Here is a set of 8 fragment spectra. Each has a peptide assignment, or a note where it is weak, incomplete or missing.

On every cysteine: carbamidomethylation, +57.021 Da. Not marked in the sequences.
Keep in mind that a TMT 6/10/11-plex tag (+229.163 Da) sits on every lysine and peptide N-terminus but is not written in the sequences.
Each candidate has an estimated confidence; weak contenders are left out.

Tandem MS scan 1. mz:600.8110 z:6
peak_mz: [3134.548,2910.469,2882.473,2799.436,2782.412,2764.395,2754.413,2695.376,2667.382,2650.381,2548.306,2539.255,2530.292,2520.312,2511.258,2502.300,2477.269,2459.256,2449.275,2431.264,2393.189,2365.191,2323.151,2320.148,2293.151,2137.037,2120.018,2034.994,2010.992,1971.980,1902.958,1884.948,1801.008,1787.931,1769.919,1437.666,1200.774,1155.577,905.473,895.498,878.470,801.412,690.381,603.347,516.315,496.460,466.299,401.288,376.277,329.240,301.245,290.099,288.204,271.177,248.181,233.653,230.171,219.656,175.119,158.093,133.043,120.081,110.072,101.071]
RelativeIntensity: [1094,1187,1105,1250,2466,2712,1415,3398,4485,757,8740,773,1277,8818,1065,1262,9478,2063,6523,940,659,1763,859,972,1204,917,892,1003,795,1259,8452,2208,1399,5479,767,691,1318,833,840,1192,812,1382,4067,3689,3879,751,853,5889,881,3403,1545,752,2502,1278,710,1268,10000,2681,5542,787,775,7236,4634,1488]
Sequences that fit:
- VHSGERPYKCDDCGKAFSQSSDLIR: near certain
Fragment matches:
175.12  y1
288.20  y2
401.29  y3
516.32  y4
603.35  y5
690.38  y6
905.47  y8
3134.55  y23
329.24  b1
466.30  b2
233.65  b2(2+)
895.50  b6
1787.93  b11
1902.96  b12
2120.02  b14
2477.27  b15
2548.31  b16
2695.38  b17
2782.41  b18
2910.47  b19
158.09  y1-17
271.18  y2-17
801.41  y7-17
878.47  b6-17
1769.92  b11-18
1884.95  b12-18
2459.26  b15-18
2530.29  b16-18
2764.40  b18-18
301.25  a1
2449.28  a15
2520.31  a16
2667.38  a17
2754.41  a18
2882.47  a19
290.10  SSD internal
101.07  Q immonium
110.07  H immonium
120.08  F immonium
133.04  C(cam) immonium
230.17  whole tag

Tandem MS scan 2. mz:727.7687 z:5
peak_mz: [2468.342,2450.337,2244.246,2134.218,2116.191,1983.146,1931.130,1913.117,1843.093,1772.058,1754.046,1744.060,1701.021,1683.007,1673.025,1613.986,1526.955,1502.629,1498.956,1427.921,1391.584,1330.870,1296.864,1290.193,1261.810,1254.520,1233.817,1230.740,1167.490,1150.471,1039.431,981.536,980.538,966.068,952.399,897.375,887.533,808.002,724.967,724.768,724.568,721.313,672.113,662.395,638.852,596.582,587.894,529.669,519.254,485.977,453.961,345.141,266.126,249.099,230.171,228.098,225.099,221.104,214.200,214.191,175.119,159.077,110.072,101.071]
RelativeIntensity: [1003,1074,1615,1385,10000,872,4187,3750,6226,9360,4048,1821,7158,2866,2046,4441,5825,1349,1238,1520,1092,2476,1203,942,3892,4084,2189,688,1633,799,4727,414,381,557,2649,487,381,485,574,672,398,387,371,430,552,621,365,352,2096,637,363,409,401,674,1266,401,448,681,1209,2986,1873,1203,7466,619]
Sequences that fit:
- EKTKSPPASSAASADQHSQSGSSSDNTER: near certain
Fragment matches:
175.12  y1
519.25  y4
721.31  y6
952.40  y9
1039.43  y10
1167.49  y11
1254.52  y12
1391.58  y13
587.89  b4(2+)
1261.81  b5
485.98  b7(3+)
1526.96  b8
1613.99  b9
1701.02  b10
1772.06  b11
1843.09  b12
2116.19  b15
2244.25  b16
2468.34  b18
1150.47  y11-17
1683.01  b10-18
1754.05  b11-18
1983.15  b14-18
2450.34  b18-18
1290.19  b19-17(2+)
1233.82  a5
1498.96  a8
1673.03  a10
1744.06  a11
159.08  AS internal
225.10  HS internal
266.13  QH internal
345.14  NTE internal
101.07  Q immonium
110.07  H immonium
230.17  whole tag

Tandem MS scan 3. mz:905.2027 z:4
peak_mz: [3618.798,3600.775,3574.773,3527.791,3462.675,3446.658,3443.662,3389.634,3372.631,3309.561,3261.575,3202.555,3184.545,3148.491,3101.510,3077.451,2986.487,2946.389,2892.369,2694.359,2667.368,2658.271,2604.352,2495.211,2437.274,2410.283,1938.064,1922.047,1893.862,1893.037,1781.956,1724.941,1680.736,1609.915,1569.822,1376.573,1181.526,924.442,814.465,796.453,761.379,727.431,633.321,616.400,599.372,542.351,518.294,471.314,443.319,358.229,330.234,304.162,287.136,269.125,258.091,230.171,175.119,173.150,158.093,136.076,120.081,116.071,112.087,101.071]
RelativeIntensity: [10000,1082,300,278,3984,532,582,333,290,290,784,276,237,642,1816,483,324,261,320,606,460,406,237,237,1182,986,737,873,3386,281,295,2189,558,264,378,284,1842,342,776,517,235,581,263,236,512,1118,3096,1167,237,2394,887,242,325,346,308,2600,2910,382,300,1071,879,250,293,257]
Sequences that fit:
- QLAGQSFYQKDGRPLCEPCYQDTLER: near certain
Fragment matches:
175.12  y1
304.16  y2
518.29  y4
633.32  y5
761.38  y6
924.44  y7
1181.53  y9
1680.74  y13
1893.86  y15
358.23  b1
471.31  b2
542.35  b3
599.37  b4
727.43  b5
814.47  b6
1609.92  b10
1724.94  b11
1781.96  b12
1938.06  b13
2437.27  b17
2694.36  b19
3443.66  b25
158.09  y1-17
287.14  y2-17
796.45  b6-18
3184.55  b23-17
330.23  a1
443.32  a2
258.09  PC internal
101.07  Q immonium
112.09  R-17 immonium
120.08  F immonium
136.08  Y immonium
230.17  whole tag

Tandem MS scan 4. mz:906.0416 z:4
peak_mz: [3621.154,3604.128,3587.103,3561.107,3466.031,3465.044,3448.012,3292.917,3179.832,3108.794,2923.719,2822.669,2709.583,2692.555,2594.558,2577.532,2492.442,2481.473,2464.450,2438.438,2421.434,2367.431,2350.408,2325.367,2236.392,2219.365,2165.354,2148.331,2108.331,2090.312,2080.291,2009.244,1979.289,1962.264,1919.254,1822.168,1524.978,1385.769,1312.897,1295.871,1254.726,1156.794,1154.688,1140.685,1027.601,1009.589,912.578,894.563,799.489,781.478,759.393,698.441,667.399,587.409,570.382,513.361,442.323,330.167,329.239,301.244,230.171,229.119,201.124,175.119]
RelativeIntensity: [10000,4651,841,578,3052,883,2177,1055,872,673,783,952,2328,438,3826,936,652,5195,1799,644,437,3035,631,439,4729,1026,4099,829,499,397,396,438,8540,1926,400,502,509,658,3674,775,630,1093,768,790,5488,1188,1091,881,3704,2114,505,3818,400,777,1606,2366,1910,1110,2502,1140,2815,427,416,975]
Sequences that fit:
- VLAGQTLDINMAGEPKPDRPKGLKR: near certain
Fragment matches:
175.12  y1
1156.79  y6
1312.90  y7
1524.98  y9
1979.29  y11
2108.33  y12
2165.35  y13
2236.39  y14
2367.43  y15
2481.47  y16
2594.56  y17
2709.58  y18
2822.67  y19
2923.72  y20
3108.79  y22
3179.83  y23
3292.92  y24
329.24  b1
442.32  b2
513.36  b3
570.38  b4
698.44  b5
799.49  b6
912.58  b7
1027.60  b8
1140.69  b9
1254.73  b10
1385.77  b11
1295.87  y7-17
1962.26  y11-17
2090.31  y12-18
2148.33  y13-17
2219.37  y14-17
2350.41  y15-17
2464.45  y16-17
2577.53  y17-17
2692.56  y18-17
781.48  b6-18
894.56  b7-18
1009.59  b8-18
301.24  a1
3621.15  parent
201.12  LD-28 internal
229.12  LD internal
330.17  TLD internal
667.40  PKPD internal
230.17  whole tag

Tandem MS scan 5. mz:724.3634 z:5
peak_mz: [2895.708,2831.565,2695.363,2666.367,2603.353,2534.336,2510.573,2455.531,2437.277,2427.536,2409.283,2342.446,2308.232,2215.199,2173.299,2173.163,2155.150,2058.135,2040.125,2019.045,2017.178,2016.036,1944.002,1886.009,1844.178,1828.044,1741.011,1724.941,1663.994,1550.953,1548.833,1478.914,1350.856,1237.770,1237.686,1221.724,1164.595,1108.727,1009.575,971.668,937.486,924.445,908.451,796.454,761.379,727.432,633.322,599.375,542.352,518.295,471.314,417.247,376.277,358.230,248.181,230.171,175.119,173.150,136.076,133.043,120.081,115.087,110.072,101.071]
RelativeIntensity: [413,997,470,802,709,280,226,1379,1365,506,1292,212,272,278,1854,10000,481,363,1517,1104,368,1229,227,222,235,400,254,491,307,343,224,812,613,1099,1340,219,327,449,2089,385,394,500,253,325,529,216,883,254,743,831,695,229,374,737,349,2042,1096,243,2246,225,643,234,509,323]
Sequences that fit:
- QLAGQSFYQKDGRPLCEPCYQDTLER: near certain
Fragment matches:
175.12  y1
417.25  y3
518.30  y4
633.32  y5
761.38  y6
924.45  y7
358.23  b1
471.31  b2
542.35  b3
599.38  b4
727.43  b5
1724.94  b11
2308.23  b16
2437.28  b17
2534.34  b18
796.45  b6-18
2409.28  a17
101.07  Q immonium
120.08  F immonium
133.04  C(cam) immonium
136.08  Y immonium
230.17  whole tag

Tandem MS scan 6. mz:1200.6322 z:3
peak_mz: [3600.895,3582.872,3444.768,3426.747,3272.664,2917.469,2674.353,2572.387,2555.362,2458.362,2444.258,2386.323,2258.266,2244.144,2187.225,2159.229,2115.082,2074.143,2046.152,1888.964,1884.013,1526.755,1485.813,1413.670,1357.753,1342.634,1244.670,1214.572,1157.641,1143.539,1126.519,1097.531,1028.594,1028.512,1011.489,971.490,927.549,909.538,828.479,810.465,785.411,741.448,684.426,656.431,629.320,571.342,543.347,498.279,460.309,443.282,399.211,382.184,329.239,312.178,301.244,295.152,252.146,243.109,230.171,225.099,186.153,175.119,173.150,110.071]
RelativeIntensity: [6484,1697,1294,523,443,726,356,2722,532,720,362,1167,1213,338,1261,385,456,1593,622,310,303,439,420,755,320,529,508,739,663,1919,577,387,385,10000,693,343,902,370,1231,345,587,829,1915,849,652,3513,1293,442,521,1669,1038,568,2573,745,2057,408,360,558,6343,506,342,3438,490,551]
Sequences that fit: none found

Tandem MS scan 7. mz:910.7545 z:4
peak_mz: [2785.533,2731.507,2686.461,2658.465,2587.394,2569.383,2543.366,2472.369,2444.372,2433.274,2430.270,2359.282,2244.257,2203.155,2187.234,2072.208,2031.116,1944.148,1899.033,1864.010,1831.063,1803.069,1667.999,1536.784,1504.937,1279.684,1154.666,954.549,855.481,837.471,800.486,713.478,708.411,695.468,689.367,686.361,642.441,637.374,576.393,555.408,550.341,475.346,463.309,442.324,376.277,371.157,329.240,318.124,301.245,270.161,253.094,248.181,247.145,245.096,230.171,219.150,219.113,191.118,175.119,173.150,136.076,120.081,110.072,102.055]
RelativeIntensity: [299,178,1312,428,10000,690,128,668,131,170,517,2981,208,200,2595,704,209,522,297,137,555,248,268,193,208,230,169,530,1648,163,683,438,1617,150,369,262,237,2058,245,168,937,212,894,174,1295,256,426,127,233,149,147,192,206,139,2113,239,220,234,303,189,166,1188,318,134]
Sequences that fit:
- VGTSDKTKYYLQDGDLDVVFASSSK: near certain
Fragment matches:
376.28  y1
463.31  y2
550.34  y3
637.37  y4
708.41  y5
855.48  y6
954.55  y7
329.24  b1
689.37  b5
1504.94  b8
1668.00  b9
1831.06  b10
1944.15  b11
2072.21  b12
2187.23  b13
2244.26  b14
2359.28  b15
2472.37  b16
2587.39  b17
2686.46  b18
2785.53  b19
837.47  y6-18
2569.38  b17-18
301.25  a1
1803.07  a10
2444.37  a16
2658.47  a18
191.12  FA-28 internal
219.11  FA internal
219.15  VF-28 internal
247.15  VF internal
120.08  F immonium
136.08  Y immonium
230.17  whole tag

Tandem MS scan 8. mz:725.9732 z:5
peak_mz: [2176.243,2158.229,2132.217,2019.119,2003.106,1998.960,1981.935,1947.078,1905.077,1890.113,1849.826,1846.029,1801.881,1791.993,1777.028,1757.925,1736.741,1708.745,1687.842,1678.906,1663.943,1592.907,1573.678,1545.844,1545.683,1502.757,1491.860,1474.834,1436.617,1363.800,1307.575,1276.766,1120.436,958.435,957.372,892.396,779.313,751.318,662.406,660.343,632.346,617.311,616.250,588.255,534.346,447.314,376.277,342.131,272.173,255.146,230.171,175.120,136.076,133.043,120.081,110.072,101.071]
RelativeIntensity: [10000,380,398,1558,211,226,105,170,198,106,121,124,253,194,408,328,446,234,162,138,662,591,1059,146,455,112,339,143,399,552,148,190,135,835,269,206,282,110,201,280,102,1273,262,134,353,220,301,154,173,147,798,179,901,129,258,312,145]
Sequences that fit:
- SQGDPEDPHDEHYLLATQSKQEQSAK: near certain
Fragment matches:
376.28  y1
447.31  y2
534.35  y3
662.41  y4
1276.77  y7
1363.80  y8
1491.86  y9
1592.91  y10
1663.94  y11
1777.03  y12
1890.11  y13
617.31  b4
958.44  b7
1307.58  b10
1436.62  b11
1573.68  b12
1736.74  b13
1849.83  b14
1474.83  y9-17
1545.68  a12
1708.75  a13
342.13  DPE internal
616.25  PHDEH internal
779.31  PHDEHY internal
101.07  Q immonium
110.07  H immonium
136.08  Y immonium
230.17  whole tag

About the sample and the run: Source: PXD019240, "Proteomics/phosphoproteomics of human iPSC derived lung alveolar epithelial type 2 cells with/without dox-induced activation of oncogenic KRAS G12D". The specimen is from Homo sapiens. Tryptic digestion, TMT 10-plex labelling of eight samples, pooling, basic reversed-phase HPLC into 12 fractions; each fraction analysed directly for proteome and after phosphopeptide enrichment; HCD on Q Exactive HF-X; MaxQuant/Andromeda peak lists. The proteins underwent trypsin digestion. The instrument in this experiment was Q Exactive HF-X. The software merged each recognised isotope cluster into one peak at charge 1.